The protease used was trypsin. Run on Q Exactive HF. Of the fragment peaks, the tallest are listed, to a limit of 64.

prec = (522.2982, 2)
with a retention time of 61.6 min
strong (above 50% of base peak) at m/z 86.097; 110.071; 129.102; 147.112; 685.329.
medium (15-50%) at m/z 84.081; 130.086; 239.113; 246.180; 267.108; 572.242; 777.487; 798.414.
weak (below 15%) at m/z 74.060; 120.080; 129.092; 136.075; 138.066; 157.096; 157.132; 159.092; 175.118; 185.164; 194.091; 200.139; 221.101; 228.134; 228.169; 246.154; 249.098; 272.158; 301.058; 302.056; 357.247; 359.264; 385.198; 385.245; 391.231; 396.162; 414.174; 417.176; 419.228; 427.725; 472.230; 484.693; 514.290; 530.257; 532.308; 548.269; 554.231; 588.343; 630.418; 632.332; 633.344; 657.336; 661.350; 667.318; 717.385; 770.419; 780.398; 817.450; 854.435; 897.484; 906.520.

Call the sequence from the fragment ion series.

For the precursor at m/z 522.2982 in charge state 2+, the neutral mass is 1042.582 Da.

y ions in order from the C-terminus, measured from water plus a proton (19.018):
y1 147.112: +128.094 = K
y2 246.180: +99.068 = V
y3 359.264: +113.084 = L/I
y? 630.418: +271.154 = a gap (residues unknown)
y? 777.487: +147.069 = F
y? 906.520: +129.033 = E
How far from the last y ion to MH+? 137.07 = H

b ladder, read from the N-terminal end, beginning with a proton (1.007):
b2 267.108: +266.101 = a gap that may be E + H (this step gives no order)
b3 414.174: +147.066 = F
b5 572.242: +158.068 = a gap that may be A + S, or G + T (this step gives no order)
b6 685.329: +113.087 = L/I
b7 798.414: +113.085 = L/I
b8 897.484: +99.070 = V
Last b ion to whole peptide (MH+, less water): 128.09 = K

These steps get as far as HEF<gap 158.068>LLVK, leaving the gaps open. Read L as L or I.

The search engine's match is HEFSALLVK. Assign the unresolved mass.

SA weighs 158.069, for the gap of 158.068.
The peptide's calculated mass is 1042.581 Da.

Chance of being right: 99%
Fragment annotation:
  84.081 Imm-K-NH3
  86.097 Imm-L/I
  110.071 Imm-H
  120.080 Imm-F
  129.102 y1-H2O
  130.086 y1-NH3
  147.112 y1
  228.169 y2-H2O
  239.113 a2
  246.180 y2
  249.098 b2-H2O
  267.108 b2
  272.158 int(SAL)
  359.264 y3
  385.245 int(SALL)
  396.162 b3-H2O
  414.174 b3
  419.228 int(FSAL)
  554.231 b5-H2O
  572.242 b5
  630.418 y6
  657.336 a6
  667.318 b6-H2O
  685.329 b6
  770.419 a7
  777.487 y7
  780.398 b7-H2O
  798.414 b7
  897.484 b8
  906.520 y8